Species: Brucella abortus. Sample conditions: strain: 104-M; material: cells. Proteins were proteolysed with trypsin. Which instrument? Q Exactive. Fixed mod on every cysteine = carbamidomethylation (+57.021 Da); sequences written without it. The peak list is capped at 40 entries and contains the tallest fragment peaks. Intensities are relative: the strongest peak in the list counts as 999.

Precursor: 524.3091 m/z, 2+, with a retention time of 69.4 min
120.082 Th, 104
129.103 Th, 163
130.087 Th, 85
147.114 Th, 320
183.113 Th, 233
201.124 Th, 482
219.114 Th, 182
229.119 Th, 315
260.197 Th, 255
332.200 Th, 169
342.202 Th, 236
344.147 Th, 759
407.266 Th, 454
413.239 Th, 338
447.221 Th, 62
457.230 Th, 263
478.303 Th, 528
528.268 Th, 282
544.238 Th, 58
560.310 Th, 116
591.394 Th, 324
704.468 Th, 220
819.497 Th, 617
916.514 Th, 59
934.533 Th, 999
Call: IDDLIAFLK
How sure: 99%
Molecular formula: C50H82N10O14 | Calculated mass: 1046.6012 Da | Explained intensity: 90% | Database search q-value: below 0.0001 | Protein match: CycA, cytochrome c2 (cycA, Q579S1) | Residues: 113-121 | Measured neutral mass: 1046.604 Da
Peak annotations:
120.082: imm. F
129.103: y1-18
130.087: y1-17
147.114: y1
201.124: a2
219.114: int. AF
229.119: b2
260.197: y2
332.200: int. IAF
342.202: int. DLI
344.147: b3
407.266: y3
413.239: int. DLIA
457.230: b4
478.303: y4
591.394: y5
704.468: y6
819.497: y7
916.514: y8-18
934.533: y8